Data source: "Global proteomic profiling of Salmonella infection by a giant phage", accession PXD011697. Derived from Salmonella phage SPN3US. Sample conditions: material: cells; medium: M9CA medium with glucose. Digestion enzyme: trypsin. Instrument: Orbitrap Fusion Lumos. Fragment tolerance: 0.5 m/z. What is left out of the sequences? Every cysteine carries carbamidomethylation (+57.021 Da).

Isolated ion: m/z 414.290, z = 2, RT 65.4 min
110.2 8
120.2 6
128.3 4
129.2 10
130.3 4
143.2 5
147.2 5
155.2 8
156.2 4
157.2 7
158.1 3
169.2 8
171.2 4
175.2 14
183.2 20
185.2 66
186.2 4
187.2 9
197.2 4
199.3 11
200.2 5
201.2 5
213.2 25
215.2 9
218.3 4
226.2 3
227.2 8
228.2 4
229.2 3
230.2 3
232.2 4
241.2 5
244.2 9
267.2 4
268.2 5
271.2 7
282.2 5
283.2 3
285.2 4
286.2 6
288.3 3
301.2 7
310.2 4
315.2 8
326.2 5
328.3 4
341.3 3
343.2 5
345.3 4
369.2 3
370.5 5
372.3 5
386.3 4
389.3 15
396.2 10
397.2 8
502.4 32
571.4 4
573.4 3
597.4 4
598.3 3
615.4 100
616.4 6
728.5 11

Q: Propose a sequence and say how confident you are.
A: VILLTLR
Match confidence: 99%

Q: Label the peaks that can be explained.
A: y1 (175.2), y2 (288.3), y3 (389.3), y4 (502.4), y5 (615.4), y6 (728.5), b2 (213.2), b3 (326.2), y1-H2O (157.2), y2-NH3 (271.2), y3-NH3 (372.3), y5-H2O (597.4), a2 (185.2), y5+i (616.4)